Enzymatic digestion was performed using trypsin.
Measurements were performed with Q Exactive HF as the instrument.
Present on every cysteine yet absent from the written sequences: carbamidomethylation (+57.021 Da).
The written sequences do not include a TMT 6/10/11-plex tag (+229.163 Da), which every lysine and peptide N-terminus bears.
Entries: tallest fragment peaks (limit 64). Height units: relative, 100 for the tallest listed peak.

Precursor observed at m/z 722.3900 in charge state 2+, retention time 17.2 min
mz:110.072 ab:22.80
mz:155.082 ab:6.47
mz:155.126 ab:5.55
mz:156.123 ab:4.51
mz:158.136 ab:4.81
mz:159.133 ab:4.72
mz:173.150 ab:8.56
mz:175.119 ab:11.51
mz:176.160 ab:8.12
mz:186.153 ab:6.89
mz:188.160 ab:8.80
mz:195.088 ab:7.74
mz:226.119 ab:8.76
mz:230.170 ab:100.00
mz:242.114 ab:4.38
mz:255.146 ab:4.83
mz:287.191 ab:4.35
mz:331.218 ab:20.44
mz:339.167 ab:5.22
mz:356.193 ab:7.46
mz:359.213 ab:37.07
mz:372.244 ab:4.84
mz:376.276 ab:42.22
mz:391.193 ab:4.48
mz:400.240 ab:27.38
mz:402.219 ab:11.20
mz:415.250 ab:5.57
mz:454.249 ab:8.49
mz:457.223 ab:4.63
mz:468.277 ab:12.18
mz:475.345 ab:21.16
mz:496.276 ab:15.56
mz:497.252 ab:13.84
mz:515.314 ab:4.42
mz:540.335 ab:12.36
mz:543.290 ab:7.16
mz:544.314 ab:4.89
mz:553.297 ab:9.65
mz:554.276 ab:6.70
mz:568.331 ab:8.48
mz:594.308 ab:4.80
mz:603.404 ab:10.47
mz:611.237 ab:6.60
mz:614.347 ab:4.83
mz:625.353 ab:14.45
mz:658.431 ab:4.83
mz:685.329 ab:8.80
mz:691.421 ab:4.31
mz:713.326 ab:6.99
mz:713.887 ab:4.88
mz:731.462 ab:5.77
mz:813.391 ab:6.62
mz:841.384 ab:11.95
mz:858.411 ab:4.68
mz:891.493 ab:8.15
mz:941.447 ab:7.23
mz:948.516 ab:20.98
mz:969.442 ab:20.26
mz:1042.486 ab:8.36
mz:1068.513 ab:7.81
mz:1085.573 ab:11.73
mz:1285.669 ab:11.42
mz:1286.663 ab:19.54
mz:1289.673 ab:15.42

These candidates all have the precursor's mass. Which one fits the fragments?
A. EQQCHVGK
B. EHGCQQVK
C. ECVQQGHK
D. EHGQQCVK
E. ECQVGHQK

It's B: EHGCQQVK.

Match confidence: very likely
Annotated peaks: [(376.276, "y1 +K"), (475.345, "y2 +V"), (603.404, "y3 +Q"), (731.462, "y4 +Q"), (891.493, "y5 +C"), (948.516, "y6 +G"), (1085.573, "y7 +H"), (543.290, "y7++"), (359.213, "b1 +E"), (496.276, "b2 +H"), (553.297, "b3 +G"), (713.326, "b4 +C"), (841.384, "b5 +Q"), (969.442, "b6 +Q"), (1068.513, "b7 +V"), (331.218, "a1"), (468.277, "a2"), (685.329, "a4"), (813.391, "a5"), (941.447, "a6"), (713.887, "prec-NH3++"), (356.193, "internal QQV"), (110.072, "immonium H"), (230.170, "tag ion")]